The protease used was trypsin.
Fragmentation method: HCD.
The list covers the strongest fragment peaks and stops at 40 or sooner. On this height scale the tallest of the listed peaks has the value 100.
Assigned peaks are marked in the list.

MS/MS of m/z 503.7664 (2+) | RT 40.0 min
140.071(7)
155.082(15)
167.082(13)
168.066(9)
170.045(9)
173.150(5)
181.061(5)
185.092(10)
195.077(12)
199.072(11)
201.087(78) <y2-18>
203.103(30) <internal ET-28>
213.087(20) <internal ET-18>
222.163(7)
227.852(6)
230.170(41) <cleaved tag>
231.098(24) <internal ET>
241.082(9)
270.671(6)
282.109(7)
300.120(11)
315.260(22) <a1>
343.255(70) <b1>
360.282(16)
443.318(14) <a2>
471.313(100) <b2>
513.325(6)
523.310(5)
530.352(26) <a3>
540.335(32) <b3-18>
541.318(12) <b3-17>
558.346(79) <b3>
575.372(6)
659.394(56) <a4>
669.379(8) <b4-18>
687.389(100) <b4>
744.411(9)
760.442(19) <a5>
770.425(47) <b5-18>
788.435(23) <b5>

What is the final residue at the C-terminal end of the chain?
A = alanine.

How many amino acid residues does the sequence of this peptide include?
Length: 7 residues.

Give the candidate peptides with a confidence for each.
- (tmt)-LQSETEA 0.95

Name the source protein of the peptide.
Large ribosomal subunit protein uL18 (RpL5, Q9W5R8), residues 293 to 299.

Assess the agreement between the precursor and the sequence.
The theoretical value, m/z 503.7663, yields a relative error of +0.1 ppm.

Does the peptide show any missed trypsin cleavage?
No missed cleavages.

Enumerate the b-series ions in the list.
b1, b2, b3, b4 and b5.